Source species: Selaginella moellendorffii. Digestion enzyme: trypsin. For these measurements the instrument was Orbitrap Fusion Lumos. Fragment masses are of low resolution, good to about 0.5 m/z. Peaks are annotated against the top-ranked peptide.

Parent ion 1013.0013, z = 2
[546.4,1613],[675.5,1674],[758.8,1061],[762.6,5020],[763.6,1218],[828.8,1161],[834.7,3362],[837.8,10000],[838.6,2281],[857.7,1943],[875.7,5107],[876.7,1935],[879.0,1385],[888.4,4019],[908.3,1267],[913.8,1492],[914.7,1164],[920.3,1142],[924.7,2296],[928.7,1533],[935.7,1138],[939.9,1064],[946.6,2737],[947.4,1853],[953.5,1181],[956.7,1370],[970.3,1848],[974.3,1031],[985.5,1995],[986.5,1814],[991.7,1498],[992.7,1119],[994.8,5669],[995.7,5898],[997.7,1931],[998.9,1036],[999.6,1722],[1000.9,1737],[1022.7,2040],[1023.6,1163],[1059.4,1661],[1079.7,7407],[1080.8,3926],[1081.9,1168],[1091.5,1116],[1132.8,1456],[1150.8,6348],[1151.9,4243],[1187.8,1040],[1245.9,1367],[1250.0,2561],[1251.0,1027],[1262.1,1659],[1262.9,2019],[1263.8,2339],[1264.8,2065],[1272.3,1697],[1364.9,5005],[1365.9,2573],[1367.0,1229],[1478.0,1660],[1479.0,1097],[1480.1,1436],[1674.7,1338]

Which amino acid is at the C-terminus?
Arginine (R)

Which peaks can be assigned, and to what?
546.4 y5, 675.5 y6, 762.6 y7, 763.6 y7 isotope, 837.8 y16^2, 857.7 b8-H2O or y8-H2O, 875.7 y8 or b8, 888.4 y17^2, 928.7 b9-H2O, 946.6 b9, 947.4 b9 isotope, 1022.7 y9, 1023.6 y9 isotope, 1079.7 y10, 1080.8 y10 isotope, 1132.8 b11-H2O or y11-H2O, 1150.8 y11, 1151.9 y11 isotope, 1245.9 b12-H2O, 1250.0 y12, 1251.0 y12 isotope, 1263.8 b12, 1264.8 b12 isotope, 1364.9 y13, 1365.9 y13 isotope, 1478.0 y14, 1479.0 y14 isotope, 1480.1 b14

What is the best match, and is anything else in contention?
SYTPVIDVAGFLSEGQEGR, 99%

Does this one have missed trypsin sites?
There are none.

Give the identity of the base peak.
Assignment for m/z 837.8: y16^2, i.e. the last 16 residues (PVIDVAGFLSEGQEGR), charge 2+.

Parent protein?
TPM domain-containing protein (SELMODRAFT_162644, D8TB88), residues 43 to 61 (other genes whose proteins hold it: 1).